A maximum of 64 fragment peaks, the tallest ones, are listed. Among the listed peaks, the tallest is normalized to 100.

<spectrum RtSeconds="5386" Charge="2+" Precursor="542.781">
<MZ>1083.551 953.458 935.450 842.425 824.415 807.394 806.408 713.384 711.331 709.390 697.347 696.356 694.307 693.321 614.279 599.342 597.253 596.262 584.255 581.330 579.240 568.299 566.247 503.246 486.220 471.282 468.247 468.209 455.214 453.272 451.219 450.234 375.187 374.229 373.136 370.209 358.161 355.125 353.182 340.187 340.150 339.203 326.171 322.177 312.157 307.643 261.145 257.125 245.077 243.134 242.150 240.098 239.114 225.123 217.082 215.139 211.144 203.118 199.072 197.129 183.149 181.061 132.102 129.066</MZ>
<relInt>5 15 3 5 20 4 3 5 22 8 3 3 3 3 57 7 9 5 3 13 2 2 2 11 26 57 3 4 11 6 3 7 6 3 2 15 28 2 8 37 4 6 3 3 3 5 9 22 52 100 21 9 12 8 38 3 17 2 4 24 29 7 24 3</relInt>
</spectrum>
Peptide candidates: {"DELQQPLEL": "99%"}
PTMs: none
Elemental formula: C47H77N11O18
Share of listed intensity explained: 80%
Bond coverage: 7 of 8
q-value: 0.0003
From protein: Signal transducer and activator of transcription 2 (STAT2, P52630)
Position in protein: 704-712
Species: Homo sapiens
Peak identities: y1 = 132.102, int. PL-CO = 183.149, int. PL = 211.144, a2 = 217.082, int. LQ = 242.150, y2-H2O = 243.134, b2 = 245.077, int. QQ = 257.125, y2 = 261.145, int. PLE-H2O = 322.177, int. QPL = 339.203, b3-H2O = 340.150, int. PLE = 340.187, b3 = 358.161, int. LQQ = 370.209, y3 = 374.229, y4-H2O = 453.272, b4-H2O = 468.209, int. QPLE = 468.247, y4 = 471.282, b4 = 486.220, y5-H2O = 581.330, b5-H2O = 596.262, b5-NH3 = 597.253, y5 = 599.342, b5 = 614.279, b6-H2O = 693.321, b6-NH3 = 694.307, y6-H2O = 709.390, b6 = 711.331, b7-H2O = 806.408, b7-NH3 = 807.394, b7 = 824.415, b8-H2O = 935.450, b8 = 953.458

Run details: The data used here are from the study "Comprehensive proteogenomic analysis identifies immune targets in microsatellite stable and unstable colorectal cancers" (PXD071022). The sample under study is from Homo sapiens. Recorded for this sample: material: primary tumor tissue (large intestine); clinical group: colorectal adenocarcinoma; extract: HLA class I peptides (W6/32 immunoprecipitation). The peptides were measured without protease digestion. The measurements were made on Orbitrap Ascend.